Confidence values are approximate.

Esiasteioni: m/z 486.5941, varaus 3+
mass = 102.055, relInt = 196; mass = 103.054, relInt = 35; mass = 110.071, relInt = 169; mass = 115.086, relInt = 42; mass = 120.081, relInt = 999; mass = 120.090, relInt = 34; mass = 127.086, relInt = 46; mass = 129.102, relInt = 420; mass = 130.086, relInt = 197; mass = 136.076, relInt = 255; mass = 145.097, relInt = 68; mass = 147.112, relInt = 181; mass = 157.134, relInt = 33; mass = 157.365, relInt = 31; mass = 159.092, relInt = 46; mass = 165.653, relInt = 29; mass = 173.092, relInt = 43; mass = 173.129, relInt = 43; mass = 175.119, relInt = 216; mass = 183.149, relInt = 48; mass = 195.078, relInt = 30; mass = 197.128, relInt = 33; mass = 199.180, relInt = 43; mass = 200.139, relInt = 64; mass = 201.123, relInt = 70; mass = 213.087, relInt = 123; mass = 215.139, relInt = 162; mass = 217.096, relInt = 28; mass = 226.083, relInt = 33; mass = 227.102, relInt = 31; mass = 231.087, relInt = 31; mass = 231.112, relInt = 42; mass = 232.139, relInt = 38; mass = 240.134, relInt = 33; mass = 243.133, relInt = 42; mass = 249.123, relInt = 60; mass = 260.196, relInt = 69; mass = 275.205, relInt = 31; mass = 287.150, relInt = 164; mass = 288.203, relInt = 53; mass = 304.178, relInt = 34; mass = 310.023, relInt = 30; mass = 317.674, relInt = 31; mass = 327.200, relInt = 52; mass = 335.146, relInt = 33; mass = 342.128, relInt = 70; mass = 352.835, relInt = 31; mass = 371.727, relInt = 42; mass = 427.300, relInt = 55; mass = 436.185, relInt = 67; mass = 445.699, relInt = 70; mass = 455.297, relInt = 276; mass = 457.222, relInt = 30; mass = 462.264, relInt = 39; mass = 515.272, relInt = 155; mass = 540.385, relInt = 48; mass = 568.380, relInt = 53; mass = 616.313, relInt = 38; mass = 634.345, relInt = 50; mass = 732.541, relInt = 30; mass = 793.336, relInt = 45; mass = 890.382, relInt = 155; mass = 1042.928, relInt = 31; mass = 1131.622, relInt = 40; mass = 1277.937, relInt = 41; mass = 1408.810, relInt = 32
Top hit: KLNVIPDELC[Carbamidomethyl]EK, 0.90
Elemental formula: C63H108N16O21S
Calculated monoisotopic mass: 1456.7596 Da
Error: +0.6 ppm
Share of listed intensity explained: 30%
From protein: Class II aldolase/adducin N-terminal domain-containing protein (TRIADDRAFT_64226, B3S6Q8)
Position in protein: 238-249
Peak assignments:
102.055  E immonium
129.102  y1-H2O
130.086  y1-NH3
147.112  y1
427.300  a4
436.185  y3
445.699  y7++
455.297  b4
540.385  a5
568.380  b5
793.336  y6
890.382  y7

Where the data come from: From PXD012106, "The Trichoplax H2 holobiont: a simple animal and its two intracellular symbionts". The material is from Trichoplax sp. H2. Sample conditions: material: whole animals. Digestion enzyme: trypsin. Data were collected with HCD fragmentation on Q Exactive.